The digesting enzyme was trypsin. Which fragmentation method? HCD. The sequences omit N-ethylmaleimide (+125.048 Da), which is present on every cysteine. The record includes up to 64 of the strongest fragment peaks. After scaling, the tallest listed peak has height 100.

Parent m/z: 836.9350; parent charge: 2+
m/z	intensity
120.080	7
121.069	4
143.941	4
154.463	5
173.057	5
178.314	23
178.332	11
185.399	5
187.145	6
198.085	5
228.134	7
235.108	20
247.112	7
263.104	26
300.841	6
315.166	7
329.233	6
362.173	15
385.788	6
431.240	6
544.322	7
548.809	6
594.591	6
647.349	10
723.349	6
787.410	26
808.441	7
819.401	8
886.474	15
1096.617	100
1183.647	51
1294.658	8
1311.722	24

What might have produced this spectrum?
DFVQSPLVNELQQR
Probability correct: 0.99

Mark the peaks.
431.240,y3
544.322,y4
1096.617,y9
548.809,y9^2+
1183.647,y10
1311.722,y11
263.104,b2
362.173,b3
787.410,b7
886.474,b8
647.349,y11-H2O^2+
235.108,a2
228.134,int. VQ
315.166,int. VQS
120.080,imm F